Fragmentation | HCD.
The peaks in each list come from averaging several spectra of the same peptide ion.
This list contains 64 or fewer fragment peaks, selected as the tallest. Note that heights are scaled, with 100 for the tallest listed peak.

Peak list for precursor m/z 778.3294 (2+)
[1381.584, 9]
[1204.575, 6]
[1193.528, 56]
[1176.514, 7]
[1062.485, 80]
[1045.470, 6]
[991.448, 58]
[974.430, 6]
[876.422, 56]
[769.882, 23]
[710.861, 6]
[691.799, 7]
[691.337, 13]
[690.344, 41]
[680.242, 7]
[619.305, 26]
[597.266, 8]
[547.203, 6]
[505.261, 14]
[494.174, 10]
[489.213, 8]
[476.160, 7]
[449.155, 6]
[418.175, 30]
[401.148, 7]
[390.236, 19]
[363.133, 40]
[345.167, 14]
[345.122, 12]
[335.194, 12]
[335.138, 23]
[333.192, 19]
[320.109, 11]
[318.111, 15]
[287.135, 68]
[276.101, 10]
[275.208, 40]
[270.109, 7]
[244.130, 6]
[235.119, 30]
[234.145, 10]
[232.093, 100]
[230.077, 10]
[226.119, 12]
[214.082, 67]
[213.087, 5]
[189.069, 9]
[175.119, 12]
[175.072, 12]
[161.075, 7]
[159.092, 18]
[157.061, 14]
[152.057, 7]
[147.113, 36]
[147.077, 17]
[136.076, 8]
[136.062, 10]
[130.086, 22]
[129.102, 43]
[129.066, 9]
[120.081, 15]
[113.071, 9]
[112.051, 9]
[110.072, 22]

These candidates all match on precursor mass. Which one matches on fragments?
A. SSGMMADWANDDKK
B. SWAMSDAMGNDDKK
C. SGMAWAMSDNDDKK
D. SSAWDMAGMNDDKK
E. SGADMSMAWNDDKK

Choose A, SSGMMADWANDDKK.

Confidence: firm
What each peak is: 147.113 [y1] | 275.208 [y2] | 390.236 [y3] | 505.261 [y4] | 619.305 [y5] | 690.344 [y6] | 876.422 [y7] | 991.448 [y8] | 1062.485 [y9] | 1193.528 [y10] | 597.266 [y10²⁺] | 1381.584 [y12] | 175.072 [b2] | 232.093 [b3] | 363.133 [b4] | 494.174 [b5] | 680.242 [b7] | 129.102 [y1-H2O] | 130.086 [y1-NH3] | 974.430 [y8-NH3] | 157.061 [b2-H2O] | 214.082 [b3-H2O] | 345.122 [b4-H2O] | 476.160 [b5-H2O] | 547.203 [b6-H2O] | 147.077 [a2] | 335.138 [a4] | 161.075 [internal GM-CO] | 189.069 [internal GM] | 230.077 [internal ND] | 244.130 [internal DK] | 276.101 [internal SGM] | 318.111 [internal MAD] | 320.109 [internal GMM] | 449.155 [internal MMAD] | 159.092 [W immonium] | 691.337 [y6 iso1]